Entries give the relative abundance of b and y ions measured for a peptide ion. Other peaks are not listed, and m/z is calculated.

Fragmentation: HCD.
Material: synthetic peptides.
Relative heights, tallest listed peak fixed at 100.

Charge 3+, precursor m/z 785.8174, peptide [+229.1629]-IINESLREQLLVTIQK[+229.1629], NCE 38
343.254	73	b1
376.276	100	y1
456.338	23	b2
504.334	52	y2
528.324	10	b7++
570.381	15	b3
592.845	8	b8++
617.418	23	y3
656.875	24	b9++
699.424	52	b4
713.417	25	b10++
718.466	46	y4
769.959	36	b11++
786.456	88	b5
817.534	25	y5
819.493	19	b12++
829.014	13	y12++
870.017	22	b13++
893.535	6	y13++
899.540	17	b6
950.557	9	y14++
1007.099	16	y15++
1043.703	5	y7
1184.684	8	b8
1312.742	6	b9
1538.910	7	b11

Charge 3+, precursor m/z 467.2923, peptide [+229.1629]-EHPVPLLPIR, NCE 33
175.119	7	y1
248.639	10	b2++
297.166	15	b3++
346.700	12	b4++
354.742	31	y6++
359.213	15	b1
385.256	21	y3
496.272	100	b2
498.340	22	y4
593.324	4	b3
611.424	10	y5
692.393	13	b4
708.477	85	y6

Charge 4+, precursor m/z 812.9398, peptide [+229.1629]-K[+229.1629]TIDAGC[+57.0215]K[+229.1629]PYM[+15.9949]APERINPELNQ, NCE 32
147.076	71	y1
261.119	71	y2
294.218	12	b1++
344.742	13	b2++
374.203	10	y3
401.284	26	b3++
458.797	100	b4++
494.316	8	b5++
521.316	32	b8+++
522.826	4	b6++
553.667	2	b9+++
587.428	5	b1
600.299	14	y5
602.842	6	b7++
608.022	26	b10+++
657.033	24	b11+++
680.712	22	b12+++
688.476	1	b2
714.342	2	y6
756.077	3	b14+++
808.111	3	b15+++
883.820	25	b17+++
911.529	3	b10++
916.587	14	b4
959.185	64	b19+++
983.527	6	y8
996.880	39	b20+++
1020.565	5	b12++
1034.894	34	b21+++
1167.083	6	y18++
1209.622	9	y10
1224.596	3	y19++
1280.659	3	y11

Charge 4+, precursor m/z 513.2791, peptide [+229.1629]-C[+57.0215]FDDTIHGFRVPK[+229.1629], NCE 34
237.168	3	y2++
357.220	49	y7+++
376.276	5	y1
390.201	6	b1
394.915	2	y8+++
428.598	5	y9+++
438.287	5	y5++
466.798	65	y6++
466.940	5	y10+++
473.328	12	y2
493.573	3	b10+++
535.327	100	y7++
537.269	6	b2
559.761	2	b7++
572.397	2	y3
591.869	13	y8++
642.393	4	y9++
652.296	11	b3
699.906	3	y10++
757.420	2	y11++
767.323	22	b4
830.954	2	y12++
868.371	18	b5
981.455	6	b6

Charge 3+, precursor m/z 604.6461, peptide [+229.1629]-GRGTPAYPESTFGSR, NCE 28
385.230	20	b6++
440.712	60	y8++
466.761	100	b7++
579.809	40	b9++
654.321	40	y6
880.416	60	y8
932.515	20	b7

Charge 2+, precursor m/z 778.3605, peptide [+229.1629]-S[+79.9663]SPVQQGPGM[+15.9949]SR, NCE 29
175.119	25	y1
262.151	18	y2
397.169	100	b1
484.201	35	b2
563.261	20	y5
620.282	52	y6
680.322	48	b4
748.341	23	y7
808.380	33	b5
876.399	10	y8
936.439	27	b6
975.468	8	y9
993.460	15	b7
1072.520	63	y10
1159.552	57	y11

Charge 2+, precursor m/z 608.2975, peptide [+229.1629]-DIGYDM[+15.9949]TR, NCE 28
175.119	22	y1
276.167	5	y2
345.197	44	b1
423.202	65	y3
458.281	16	b2
515.303	7	b3
678.366	14	b4
758.314	16	y6
793.393	100	b5
871.398	21	y7
940.428	8	b6
1041.476	6	b7

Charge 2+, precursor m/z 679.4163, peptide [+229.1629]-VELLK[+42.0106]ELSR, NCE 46
175.119	73	y1
262.151	17	y2
329.239	35	b1
375.235	33	y3
458.281	100	b2
504.278	10	y4
571.365	74	b3
674.383	11	y5
684.449	50	b4
787.467	8	y6
854.555	21	b5
900.551	17	y7
983.597	15	b6
1029.594	12	y8

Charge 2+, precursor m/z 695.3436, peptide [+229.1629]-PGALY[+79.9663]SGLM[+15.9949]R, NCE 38
175.119	100	y1
322.154	13	y2
327.223	3	b1
384.244	37	b2
435.238	4	y3
455.282	47	b3
568.366	49	b4
811.395	25	b5
822.322	5	y6
898.427	20	b6
935.406	6	y7
955.449	68	b7
1063.464	5	y9
1068.533	51	b8

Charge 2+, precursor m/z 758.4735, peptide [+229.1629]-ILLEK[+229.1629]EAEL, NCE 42
343.254	100	b1
456.338	84	b2
528.365	8	b5++
569.422	41	b3
592.886	34	b6++
628.405	18	b7++
692.926	14	b8++
698.465	48	b4
818.482	21	y5
947.525	25	y6
1060.609	20	y7
1173.693	27	y8